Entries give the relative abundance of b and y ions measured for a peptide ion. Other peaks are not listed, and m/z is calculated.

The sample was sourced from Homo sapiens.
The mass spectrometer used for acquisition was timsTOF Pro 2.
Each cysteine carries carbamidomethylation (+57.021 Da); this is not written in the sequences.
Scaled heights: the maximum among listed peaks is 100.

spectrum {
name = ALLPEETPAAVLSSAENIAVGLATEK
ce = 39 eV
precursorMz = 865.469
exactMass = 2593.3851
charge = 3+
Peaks
276.155=42 y2
298.213=82 b3
448.240=96 y4
451.271=54 y9^2
561.324=12 y5
618.346=25 y6
695.365=80 y14^2
717.414=93 y7
754.398=57 b7
788.451=62 y8
901.535=62 y9
922.488=69 b9
993.525=100 b10
1015.578=11 y10
1092.594=73 b11
1144.621=51 y11
1149.097=49 y23^2
1215.658=52 y12
1302.690=24 y13
1389.722=45 y14
}

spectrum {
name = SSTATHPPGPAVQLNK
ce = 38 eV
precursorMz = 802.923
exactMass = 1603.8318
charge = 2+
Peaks
261.156=66 y2
347.156=89 b4
374.240=65 y3
448.204=53 b5
502.298=67 y4
585.263=24 b6
601.367=37 y5
923.531=43 y9
1004.480=57 b11
1020.584=100 y10
1103.548=33 b12
1231.607=52 b13
1458.734=14 b15
}

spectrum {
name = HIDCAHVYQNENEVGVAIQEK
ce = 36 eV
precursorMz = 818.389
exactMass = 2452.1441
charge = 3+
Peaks
251.150=68 b2
404.214=56 y3
417.190=83 b7^2
498.721=100 b8^2
517.298=69 y4
562.751=75 b9^2
588.335=53 y5
597.245=34 b5
619.772=99 b10^2
684.294=57 b11^2
729.365=69 y13^2
734.304=41 b6
741.315=58 b12^2
744.425=53 y7
805.836=81 b13^2
833.372=50 b7
843.493=52 y8
855.370=58 b14^2
968.934=91 b17^2
972.536=33 y9
1086.579=45 y10
1102.008=90 y19^2
1158.550=56 y20^2
1329.664=67 y12
}